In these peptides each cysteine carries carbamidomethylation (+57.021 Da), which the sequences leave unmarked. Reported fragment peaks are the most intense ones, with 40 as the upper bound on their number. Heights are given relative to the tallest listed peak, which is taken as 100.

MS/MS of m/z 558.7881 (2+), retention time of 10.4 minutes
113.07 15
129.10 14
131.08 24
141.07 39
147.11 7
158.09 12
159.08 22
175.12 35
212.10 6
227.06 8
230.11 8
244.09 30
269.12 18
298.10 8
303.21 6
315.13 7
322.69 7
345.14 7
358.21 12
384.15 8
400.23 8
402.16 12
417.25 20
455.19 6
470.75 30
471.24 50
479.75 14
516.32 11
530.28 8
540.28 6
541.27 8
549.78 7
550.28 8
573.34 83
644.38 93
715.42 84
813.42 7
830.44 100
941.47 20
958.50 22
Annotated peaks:
830.44 y(8)
644.38 y(6)
715.42 y(7)
573.34 y(5)
471.24 y(9)-17^2
141.07 b(2)-18
175.12 y(1)
244.09 internal-QD
470.75 y(9)-18^2
131.08 a(2)
958.50 y(9)
159.08 b(2)
417.25 y(3)
941.47 y(9)-17
269.12 b(3)-18
479.75 y(9)^2
358.21 y(7)^2
158.09 y(1)-17
402.16 b(4)
516.32 y(4)
530.28 y(10)^2
230.11 internal-TQ
550.28 precursor-18^2 M+1
384.15 b(4)-18
400.23 y(3)-17
322.69 y(6)^2
345.14 internal-TQD
315.13 internal-QDA
813.42 y(8)-17
549.78 precursor-18^2
212.10 internal-TQ-18
455.19 b(5)-18
303.21 y(2)
First choice: GTQDAAGVNKR
Conf.: very high, 99%
Lower-ranked matches: n/a
Elemental formula: C44H77N17O17
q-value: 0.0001
Observed mass: 1115.562 Da
Order not fixed by the main ion series: none

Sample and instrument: The digest was prepared with trypsin. Measured on Orbitrap Exploris 480 (HCD).